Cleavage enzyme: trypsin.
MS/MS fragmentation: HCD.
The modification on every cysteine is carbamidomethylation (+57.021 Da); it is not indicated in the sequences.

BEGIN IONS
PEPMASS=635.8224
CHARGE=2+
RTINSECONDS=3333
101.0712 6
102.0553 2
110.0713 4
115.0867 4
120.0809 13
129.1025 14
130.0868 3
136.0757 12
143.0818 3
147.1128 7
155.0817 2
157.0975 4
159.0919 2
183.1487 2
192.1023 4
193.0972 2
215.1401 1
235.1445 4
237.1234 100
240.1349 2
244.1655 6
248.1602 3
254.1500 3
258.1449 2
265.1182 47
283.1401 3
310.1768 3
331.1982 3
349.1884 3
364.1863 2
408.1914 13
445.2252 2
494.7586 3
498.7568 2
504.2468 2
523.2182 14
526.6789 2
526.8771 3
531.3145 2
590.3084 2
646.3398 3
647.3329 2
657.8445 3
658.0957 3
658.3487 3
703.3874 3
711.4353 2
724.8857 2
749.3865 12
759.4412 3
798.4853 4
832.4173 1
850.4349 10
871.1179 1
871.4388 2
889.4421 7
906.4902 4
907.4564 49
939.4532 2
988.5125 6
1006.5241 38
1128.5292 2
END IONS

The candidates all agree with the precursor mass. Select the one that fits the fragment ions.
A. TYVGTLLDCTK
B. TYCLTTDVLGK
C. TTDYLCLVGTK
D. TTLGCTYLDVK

Final answer: A, TYVGTLLDCTK. The matched b and y ions number 10 for A, 4 for B, 2 for C and 1 for D.

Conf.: 0.99
Marked peaks:
129.10  y1-H2O
130.09  y1-NH3
136.08  imm(Y)
147.11  y1
157.10  internal VG
215.14  internal TL
237.12  a2
240.13  internal VGT-H2O
248.16  y2
258.14  internal VGT
265.12  b2
364.19  b3
408.19  y3
445.23  y8-H2O++
494.76  y9-H2O++
504.25  b5-H2O
523.22  y4
749.39  y6
832.42  y7-H2O
850.43  y7
889.44  y8-H2O
907.46  y8
988.51  y9-H2O
1006.52  y9